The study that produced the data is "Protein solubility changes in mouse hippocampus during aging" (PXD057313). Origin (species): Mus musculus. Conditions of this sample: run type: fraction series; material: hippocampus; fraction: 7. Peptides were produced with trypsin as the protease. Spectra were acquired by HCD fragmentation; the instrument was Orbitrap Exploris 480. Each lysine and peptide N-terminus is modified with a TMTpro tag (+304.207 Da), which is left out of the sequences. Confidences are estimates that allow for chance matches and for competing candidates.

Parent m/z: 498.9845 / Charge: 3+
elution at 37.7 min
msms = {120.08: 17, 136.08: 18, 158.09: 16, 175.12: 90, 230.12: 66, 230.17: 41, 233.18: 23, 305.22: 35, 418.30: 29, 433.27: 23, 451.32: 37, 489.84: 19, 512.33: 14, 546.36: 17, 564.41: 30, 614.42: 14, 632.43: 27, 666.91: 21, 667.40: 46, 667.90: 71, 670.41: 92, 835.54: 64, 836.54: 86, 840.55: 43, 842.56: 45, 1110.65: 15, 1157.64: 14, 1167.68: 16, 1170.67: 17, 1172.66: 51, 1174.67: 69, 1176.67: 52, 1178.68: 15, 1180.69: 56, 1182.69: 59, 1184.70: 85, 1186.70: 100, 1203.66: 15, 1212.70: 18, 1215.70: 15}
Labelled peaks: y1+ +K at 451.32; y2+ +I at 564.41; y4+ +DR at 835.54; b1+ +Q at 433.27; b2+ +I at 546.36; whole tag at 305.22
Sequence: QINDRIK - highly likely, 85%
Modified residues: only the fixed ones
Formula: C53[13C]14H117N15[15N]4O18
Calculated monoisotopic mass: 1493.9175 Da
Mass error: +9.5 ppm
Matched intensity: 13%
Bond coverage: 5 of 6
Neutral mass: 1493.932 Da